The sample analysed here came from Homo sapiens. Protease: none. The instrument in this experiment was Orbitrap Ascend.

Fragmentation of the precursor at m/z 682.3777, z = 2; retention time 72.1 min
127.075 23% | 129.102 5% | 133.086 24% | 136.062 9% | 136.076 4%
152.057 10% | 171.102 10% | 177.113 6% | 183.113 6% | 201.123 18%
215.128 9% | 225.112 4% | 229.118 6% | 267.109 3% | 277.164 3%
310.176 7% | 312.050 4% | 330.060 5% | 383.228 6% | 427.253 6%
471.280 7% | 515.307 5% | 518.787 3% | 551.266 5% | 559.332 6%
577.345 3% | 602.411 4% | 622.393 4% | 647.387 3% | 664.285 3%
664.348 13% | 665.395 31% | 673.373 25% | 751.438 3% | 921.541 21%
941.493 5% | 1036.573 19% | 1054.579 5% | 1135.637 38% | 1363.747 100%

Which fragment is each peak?
310.176  y2 +YK
622.393  y5 +KAI
751.438  y6 +E
921.541  y8 +GL
1036.573  y9 +D
518.787  y9++
1135.637  y10 +V
229.118  b2 +EV
941.493  b9
1054.579  b10 +I
129.102  y1-H2O
201.123  a2
673.373  precursor-H2O++
1363.747  precursor
136.076  imm. Y

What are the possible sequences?
EVVDGLEKAIYK - almost certain

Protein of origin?
Catechol O-methyltransferase (COMT, P21964), residues 252 to 263.

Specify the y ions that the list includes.
y2, y5, y6, y8, y9 and y10.